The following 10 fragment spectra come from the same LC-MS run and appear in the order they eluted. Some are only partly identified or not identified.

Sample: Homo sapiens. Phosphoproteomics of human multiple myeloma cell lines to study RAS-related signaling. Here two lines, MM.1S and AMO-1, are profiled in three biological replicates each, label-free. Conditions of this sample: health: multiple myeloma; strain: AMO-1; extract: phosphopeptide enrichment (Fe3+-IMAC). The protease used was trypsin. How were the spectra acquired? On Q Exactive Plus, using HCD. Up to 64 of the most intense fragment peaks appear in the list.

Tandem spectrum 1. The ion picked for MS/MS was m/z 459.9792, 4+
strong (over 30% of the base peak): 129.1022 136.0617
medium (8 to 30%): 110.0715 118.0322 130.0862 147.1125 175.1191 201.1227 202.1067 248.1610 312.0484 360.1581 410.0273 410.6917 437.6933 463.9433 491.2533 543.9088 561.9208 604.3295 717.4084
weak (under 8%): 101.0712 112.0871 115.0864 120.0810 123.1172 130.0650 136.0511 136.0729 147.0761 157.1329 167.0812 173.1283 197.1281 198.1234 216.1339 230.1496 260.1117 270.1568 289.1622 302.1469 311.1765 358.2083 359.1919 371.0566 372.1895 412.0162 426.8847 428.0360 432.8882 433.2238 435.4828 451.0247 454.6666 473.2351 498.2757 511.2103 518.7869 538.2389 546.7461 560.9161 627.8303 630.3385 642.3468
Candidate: ISSKS(+79.97)PGHM(+15.99)VILDQTK (confidence 85%); ISS(+79.97)KSPGHM(+15.99)VILDQTK (confidence 15%)
Formula: C75H130N21O28PS | Mass error: +1.3 ppm | Measured neutral mass: 1835.888 Da
Assigned peaks (best match): 147.1125 y1, 248.1610 y2, 604.3295 y5, 717.4084 y6, 627.8303 y11²⁺, 201.1227 b2, 437.6933 b8²⁺, 511.2103 b9²⁺, 129.1022 y1-H2O, 130.0862 y1-NH3, 230.1496 y2-H2O, 358.2083 y3-H2O, 359.1919 y3-NH3, 473.2351 y4-H2O, 360.1581 b7-H2O²⁺, 173.1283 a2, 435.4828 parent-H3PO4⁴⁺, 101.0712 immonium Q, 110.0715 immonium H

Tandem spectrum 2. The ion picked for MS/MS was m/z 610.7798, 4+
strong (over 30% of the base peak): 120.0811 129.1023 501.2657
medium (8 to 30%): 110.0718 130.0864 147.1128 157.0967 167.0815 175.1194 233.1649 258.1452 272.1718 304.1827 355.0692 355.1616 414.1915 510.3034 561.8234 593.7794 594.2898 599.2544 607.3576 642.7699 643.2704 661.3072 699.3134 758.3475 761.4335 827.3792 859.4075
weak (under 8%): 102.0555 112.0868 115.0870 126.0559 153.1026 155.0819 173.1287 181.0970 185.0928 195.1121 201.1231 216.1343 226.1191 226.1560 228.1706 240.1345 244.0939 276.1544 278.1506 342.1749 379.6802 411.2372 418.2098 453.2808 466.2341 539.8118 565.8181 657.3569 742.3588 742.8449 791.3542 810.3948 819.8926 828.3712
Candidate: VKAQT(+79.97)PPGPSLSGSKS(+79.97)PC(+57.02)PQEK (confidence 95%)
Formula: C97H164N28O39P2S | Mass error: -0.2 ppm | Measured neutral mass: 2439.090 Da
Assigned peaks: 147.1128 y1, 276.1544 y2, 501.2657 y4, 661.3072 y5, 758.3475 y6, 379.6802 y6²⁺, 599.2544 y10²⁺, 642.7699 y11²⁺, 699.3134 y12²⁺, 791.3542 y14²⁺, 228.1706 b2, 859.4075 b8, 129.1023 y1-H2O, 130.0864 y1-NH3, 258.1452 y2-H2O, 827.3792 y7-H3PO4, 414.1915 y7-H3PO4²⁺, 593.7794 y11-H3PO4²⁺, 742.3588 y14-H3PO4²⁺, 510.3034 b5-H3PO4, 607.3576 b6-H3PO4, 304.1827 b6-H3PO4²⁺, 761.4335 b8-H3PO4, 355.1616 int PQE, 102.0555 immonium E, 643.2704 y11²⁺ iso1

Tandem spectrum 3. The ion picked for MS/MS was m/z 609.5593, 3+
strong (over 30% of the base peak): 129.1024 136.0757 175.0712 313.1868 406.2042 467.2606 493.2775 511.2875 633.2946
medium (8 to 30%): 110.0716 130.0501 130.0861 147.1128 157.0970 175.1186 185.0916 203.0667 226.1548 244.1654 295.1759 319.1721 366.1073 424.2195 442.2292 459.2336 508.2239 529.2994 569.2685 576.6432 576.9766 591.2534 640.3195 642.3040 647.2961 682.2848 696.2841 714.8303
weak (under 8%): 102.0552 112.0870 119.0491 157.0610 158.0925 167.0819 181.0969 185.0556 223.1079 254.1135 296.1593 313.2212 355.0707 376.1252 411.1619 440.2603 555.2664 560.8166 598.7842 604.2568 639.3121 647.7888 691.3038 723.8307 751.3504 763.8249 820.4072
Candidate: DSYS(+79.97)SSRS(+79.97)DLYSSGR (confidence 40%); DSYS(+79.97)SS(+79.97)RSDLYSSGR (confidence 30%); DS(+79.97)YSSSRS(+79.97)DLYSSGR (confidence 5%); DS(+79.97)YSSS(+79.97)RSDLYSSGR (confidence 5%)
Measured neutral mass: 1825.656 Da
Assigned peaks (best match): 175.1186 y1, 319.1721 y3, 406.2042 y4, 569.2685 y5, 604.2568 y10²⁺, 203.0667 b2, 158.0925 y1-NH3, 555.2664 y10-H3PO4²⁺, 598.7842 y11-H3PO4²⁺, 682.2848 y12-H3PO4²⁺, 763.8249 y13-H3PO4²⁺, 185.0556 b2-H2O, 175.0712 a2, 112.0870 immonium R-NH3, 136.0757 immonium Y

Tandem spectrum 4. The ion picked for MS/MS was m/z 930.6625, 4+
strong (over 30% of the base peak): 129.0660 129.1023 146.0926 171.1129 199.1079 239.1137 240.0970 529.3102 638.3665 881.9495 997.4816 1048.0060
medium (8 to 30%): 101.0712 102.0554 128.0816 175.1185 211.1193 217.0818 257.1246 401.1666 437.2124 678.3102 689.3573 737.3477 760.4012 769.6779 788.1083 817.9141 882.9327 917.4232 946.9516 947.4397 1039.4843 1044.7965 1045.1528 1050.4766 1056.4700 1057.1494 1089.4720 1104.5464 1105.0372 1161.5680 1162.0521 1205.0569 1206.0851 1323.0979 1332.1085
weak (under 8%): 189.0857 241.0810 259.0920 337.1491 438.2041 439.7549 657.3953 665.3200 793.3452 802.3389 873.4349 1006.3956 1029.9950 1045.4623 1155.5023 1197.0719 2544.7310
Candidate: QQPT(+79.97)PTSDSSSDSNLTTEEDEDRPEVHKPISGR (confidence 25%); QQPTPTS(+79.97)DSSSDSNLTTEEDEDRPEVHKPISGR (confidence 15%); QQPTPTSDS(+79.97)SSDSNLTTEEDEDRPEVHKPISGR (confidence 10%); QQPTPTSDSS(+79.97)SDSNLTTEEDEDRPEVHKPISGR (confidence 10%)
Measured neutral mass: 3718.621 Da
Assigned peaks (best match): 175.1185 y1, 529.3102 y5, 638.3665 y11²⁺, 760.4012 y13²⁺, 817.9141 y14²⁺, 946.9516 y16²⁺, 997.4816 y17²⁺, 665.3200 y17³⁺, 1048.0060 y18²⁺, 1104.5464 y19²⁺, 1161.5680 y20²⁺, 257.1246 b2, 873.4349 y15-H2O²⁺, 1039.4843 y18-NH3²⁺, 239.1137 b2-H2O, 240.0970 b2-NH3, 337.1491 b3-NH3, 437.2124 b4-H3PO4, 101.0712 a1, 171.1129 int PT-CO, 189.0857 int TS, 199.1079 int PT, 241.0810 int EE-H2O, 259.0920 int EE, 401.1666 int PTSD, 102.0554 immonium E

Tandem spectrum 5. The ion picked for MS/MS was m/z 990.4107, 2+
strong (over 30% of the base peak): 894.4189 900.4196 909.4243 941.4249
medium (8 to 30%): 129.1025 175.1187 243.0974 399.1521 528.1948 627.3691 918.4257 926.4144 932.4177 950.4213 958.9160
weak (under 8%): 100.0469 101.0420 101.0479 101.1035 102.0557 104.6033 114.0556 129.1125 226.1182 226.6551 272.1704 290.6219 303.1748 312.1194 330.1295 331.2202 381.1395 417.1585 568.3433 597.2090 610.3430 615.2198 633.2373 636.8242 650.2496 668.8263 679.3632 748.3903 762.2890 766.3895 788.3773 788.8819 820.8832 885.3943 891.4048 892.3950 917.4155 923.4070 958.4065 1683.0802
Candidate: (+42.01)-AESSESFTM(+15.99)ASS(+79.97)PAQRR (confidence 85%); (+42.01)-AESSESFTM(+15.99)AS(+79.97)SPAQRR (confidence 10%)
Formula: C76H123N24O34PS | Mass error: -1.2 ppm | Measured neutral mass: 1978.807 Da
Assigned peaks (best match): 175.1187 y1, 331.2202 y2, 627.3691 y5, 114.0556 b1, 243.0974 b2, 330.1295 b3, 417.1585 b4, 633.2373 b6, 610.3430 y5-NH3, 668.8263 y12-H3PO4²⁺, 312.1194 b3-H2O, 399.1521 b4-H2O, 528.1948 b5-H2O, 615.2198 b6-H2O, 762.2890 b7-H2O, 941.4249 parent-H3PO4²⁺, 958.4065 parent-CH4SO²⁺, 102.0557 immonium E, 129.1125 immonium R

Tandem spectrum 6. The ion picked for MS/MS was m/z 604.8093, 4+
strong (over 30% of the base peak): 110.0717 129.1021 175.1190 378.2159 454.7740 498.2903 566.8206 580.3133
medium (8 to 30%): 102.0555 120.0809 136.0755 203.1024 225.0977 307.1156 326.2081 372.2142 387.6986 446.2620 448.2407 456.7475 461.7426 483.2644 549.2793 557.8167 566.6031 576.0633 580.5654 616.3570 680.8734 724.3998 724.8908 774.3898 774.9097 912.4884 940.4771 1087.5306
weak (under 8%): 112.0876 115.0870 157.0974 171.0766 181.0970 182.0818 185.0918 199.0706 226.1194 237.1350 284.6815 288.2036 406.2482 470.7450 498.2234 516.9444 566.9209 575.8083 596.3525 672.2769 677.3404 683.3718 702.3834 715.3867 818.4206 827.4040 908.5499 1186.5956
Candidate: LSRGS(+79.97)ISSTSEVHSPPNVGLRR (confidence 55%); LS(+79.97)RGSISSTSEVHSPPNVGLRR (confidence 35%); LSRGSIS(+79.97)STSEVHSPPNVGLRR (confidence 5%)
Measured neutral mass: 2415.208 Da
Assigned peaks (best match): 175.1190 y1, 406.2482 y7²⁺, 908.5499 y8, 454.7740 y8²⁺, 498.2903 y9²⁺, 566.8206 y10²⁺, 378.2159 y10³⁺, 616.3570 y11²⁺, 680.8734 y12²⁺, 724.3998 y13²⁺, 483.2644 y13³⁺, 774.9097 y14²⁺, 516.9444 y14³⁺, 818.4206 y15²⁺, 446.2620 y8-NH3²⁺, 557.8167 y10-H2O²⁺, 715.3867 y13-H2O²⁺, 596.3525 b6-H3PO4, 683.3718 b7-H3PO4, 1087.5306 b11-H3PO4, 1186.5956 b12-H3PO4, 580.3133 parent-H3PO4⁴⁺, 129.1021 int VG-CO, 157.0974 int VG, 185.0918 int SP, 225.0977 int HS, 237.1350 int VH, 102.0555 immonium E, 110.0717 immonium H, 112.0876 immonium R-NH3, 580.5654 parent-H3PO4⁴⁺ iso1

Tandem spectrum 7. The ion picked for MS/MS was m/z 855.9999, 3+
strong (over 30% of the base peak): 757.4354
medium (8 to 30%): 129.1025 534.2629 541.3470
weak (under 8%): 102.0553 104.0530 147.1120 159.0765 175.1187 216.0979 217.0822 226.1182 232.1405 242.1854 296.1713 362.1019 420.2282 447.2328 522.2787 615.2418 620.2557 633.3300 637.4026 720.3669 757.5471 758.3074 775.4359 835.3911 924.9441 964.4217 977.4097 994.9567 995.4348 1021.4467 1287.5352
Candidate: GTMDDISQEEGSS(+79.97)QGEDSVSGSQR (confidence 35%); GTMDDISQEEGS(+79.97)SQGEDSVSGSQR (confidence 25%); GTMDDIS(+79.97)QEEGSSQGEDSVSGSQR (confidence 25%)
Measured neutral mass: 2564.978 Da
Assigned peaks (best match): 175.1187 y1, 447.2328 y4, 534.2629 y5, 633.3300 y6, 720.3669 y7, 835.3911 y8, 964.4217 y9, 1021.4467 y10, 159.0765 b2, 615.2418 b6-H2O, 362.1019 int MDD, 102.0553 immonium E, 104.0530 immonium M

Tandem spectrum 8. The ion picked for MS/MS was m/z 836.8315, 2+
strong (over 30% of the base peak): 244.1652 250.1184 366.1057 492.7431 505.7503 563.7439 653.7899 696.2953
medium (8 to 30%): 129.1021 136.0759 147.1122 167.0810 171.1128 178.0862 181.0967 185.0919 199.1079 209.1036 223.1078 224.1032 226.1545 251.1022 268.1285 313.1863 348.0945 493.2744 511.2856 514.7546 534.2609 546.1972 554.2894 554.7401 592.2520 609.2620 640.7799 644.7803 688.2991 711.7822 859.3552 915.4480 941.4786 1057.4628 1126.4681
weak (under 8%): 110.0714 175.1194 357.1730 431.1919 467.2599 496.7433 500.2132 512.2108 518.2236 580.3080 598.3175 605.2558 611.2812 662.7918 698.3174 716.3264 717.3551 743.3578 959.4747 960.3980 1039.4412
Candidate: YSPTS(+79.97)PTYSPTS(+79.97)PK (confidence 95%)
Formula: C68H103N15O30P2 | Mass error: +0.8 ppm | Measured neutral mass: 1671.648 Da
Assigned peaks: 147.1122 y1, 244.1652 y2, 512.2108 y4, 609.2620 y5, 696.2953 y6, 859.3552 y7, 960.3980 y8, 1057.4628 y9, 711.7822 y12²⁺, 251.1022 b2, 129.1021 y1-H2O, 226.1545 y2-H2O, 313.1863 y3-H3PO4, 511.2856 y5-H3PO4, 598.3175 y6-H3PO4, 959.4747 y9-H3PO4, 1039.4412 y9-H2O, 563.7439 y10-H3PO4²⁺, 662.7918 y12-H3PO4²⁺, 431.1919 b4-H2O, 518.2236 b5-H3PO4, 716.3264 b7-H3PO4, 223.1078 a2, 167.0810 int SP-H2O, 171.1128 int PT-CO, 181.0967 int PT-H2O, 185.0919 int SP, 199.1079 int PT, 348.0945 int PTS(+79.97)-H2O, 366.1057 int PTS(+79.97), 136.0759 immonium Y

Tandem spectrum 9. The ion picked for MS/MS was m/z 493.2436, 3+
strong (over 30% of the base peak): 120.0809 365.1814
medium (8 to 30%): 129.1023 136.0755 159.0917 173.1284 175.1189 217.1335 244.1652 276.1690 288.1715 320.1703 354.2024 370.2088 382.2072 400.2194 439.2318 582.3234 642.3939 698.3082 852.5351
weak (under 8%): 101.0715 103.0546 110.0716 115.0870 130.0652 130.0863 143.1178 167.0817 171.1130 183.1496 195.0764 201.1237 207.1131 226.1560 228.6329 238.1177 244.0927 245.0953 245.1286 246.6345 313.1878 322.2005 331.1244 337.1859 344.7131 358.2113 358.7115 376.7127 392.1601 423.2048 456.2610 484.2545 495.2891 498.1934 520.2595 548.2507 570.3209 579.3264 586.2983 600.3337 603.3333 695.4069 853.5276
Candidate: FKM(+15.99)PFLSISS(+79.97)PK (confidence 95%); FKM(+15.99)PFLSIS(+79.97)SPK (confidence 5%)
Formula: C66H105N14O20PS | Mass error: +0.1 ppm | Measured neutral mass: 1476.709 Da
Assigned peaks (best match): 244.1652 y2, 498.1934 y4, 698.3082 y6, 276.1690 b2, 423.2048 b3, 520.2595 b4, 129.1023 y1-H2O, 130.0863 y1-NH3, 226.1560 y2-H2O, 313.1878 y3-H3PO4, 400.2194 y4-H3PO4, 600.3337 y6-H3PO4, 456.2610 b4-CH4SO, 358.2113 int PFL, 392.1601 int M(+15.99)PF, 120.0809 immonium F

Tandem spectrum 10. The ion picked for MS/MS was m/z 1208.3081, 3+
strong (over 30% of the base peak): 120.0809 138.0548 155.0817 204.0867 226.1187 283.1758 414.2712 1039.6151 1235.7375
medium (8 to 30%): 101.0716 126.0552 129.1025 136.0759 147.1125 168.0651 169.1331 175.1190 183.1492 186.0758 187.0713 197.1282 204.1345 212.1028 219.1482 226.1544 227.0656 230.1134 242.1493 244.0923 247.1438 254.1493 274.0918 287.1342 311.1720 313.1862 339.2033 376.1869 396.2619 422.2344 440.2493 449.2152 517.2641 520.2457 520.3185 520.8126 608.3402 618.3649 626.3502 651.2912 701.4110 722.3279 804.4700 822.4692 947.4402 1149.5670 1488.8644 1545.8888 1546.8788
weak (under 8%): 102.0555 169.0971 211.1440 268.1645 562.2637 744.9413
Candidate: ATSGPAAMAS(+79.97)QVLTQSAQLALGPGVPVPQLTSVPLGK (confidence 25%); ATSGPAAMASQVLTQS(+79.97)AQLALGPGVPVPQLTSVPLGK (confidence 10%); ATSGPAAMASQVLT(+79.97)QSAQLALGPGVPVPQLTSVPLGK (confidence 10%); ATS(+79.97)GPAAMASQVLTQSAQLALGPGVPVPQLTSVPLGK (confidence 10%)
Measured neutral mass: 3621.902 Da
Assigned peaks (best match): 147.1125 y1, 204.1345 y2, 414.2712 y4, 701.4110 y7, 1039.6151 y10, 520.3185 y10²⁺, 1235.7375 y12, 618.3649 y12²⁺, 1488.8644 y15, 744.9413 y15²⁺, 1545.8888 y16, 129.1025 y1-H2O, 396.2619 y4-H2O, 155.0817 b2-H2O, 212.1028 int GPG, 226.1187 int GPA, 242.1493 int ALG, 254.1493 int PGV, 268.1645 int LGP, 287.1342 int QSA, 311.1720 int GPGV, 313.1862 int AQL, 339.2033 int PQL, 440.2493 int PQLT, 626.3502 int PQLTSV, 101.0716 immonium Q, 1546.8788 y16 iso1